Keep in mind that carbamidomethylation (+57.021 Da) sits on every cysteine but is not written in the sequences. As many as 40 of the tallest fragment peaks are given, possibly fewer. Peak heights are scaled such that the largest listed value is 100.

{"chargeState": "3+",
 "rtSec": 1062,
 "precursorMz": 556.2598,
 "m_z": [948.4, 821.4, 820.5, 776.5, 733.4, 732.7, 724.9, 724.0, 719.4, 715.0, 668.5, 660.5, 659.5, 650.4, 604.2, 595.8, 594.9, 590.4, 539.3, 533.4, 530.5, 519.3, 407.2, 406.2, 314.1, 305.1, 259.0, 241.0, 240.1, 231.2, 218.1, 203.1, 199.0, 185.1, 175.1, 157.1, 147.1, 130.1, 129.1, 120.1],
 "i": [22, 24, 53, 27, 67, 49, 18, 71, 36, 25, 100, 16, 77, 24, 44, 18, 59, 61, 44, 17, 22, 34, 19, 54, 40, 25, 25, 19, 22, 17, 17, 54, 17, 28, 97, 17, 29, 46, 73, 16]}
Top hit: DSEGALYPDGTSGRNK
Confidence: probable
Chemical formula: C68H107N21O28 | Mass error: -1.1 ppm | Explained intensity: 40% | Bonds covered: 6 of 15 | Protein match: Ferroxidase HEPHL1 (HEPHL1, Q6MZM0) | Protein positions: 136-151 | Residues whose order the peaks leave open: G4-A5, L6-D9, G10-N15
Peak annotations:
mz,ion
147.1,y1
719.4,y7
604.2,y11^2+
668.5,y13^2+
733.4,y14^2+
776.5,y15^2+
203.1,b2
948.4,b9
129.1,y1-H2O
185.1,b2-H2O
314.1,b3-H2O
175.1,a2

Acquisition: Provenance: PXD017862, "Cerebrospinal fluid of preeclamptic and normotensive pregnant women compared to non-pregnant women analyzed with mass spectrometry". The specimen is from Homo sapiens. Recorded for this sample: material: cerebrospinal fluid; clinical group: preeclampsia. Peptides were produced with trypsin as the protease. Tandem mass spectra were obtained on Orbitrap Fusion Lumos. The fragment scans are low resolution (about ±0.5 m/z).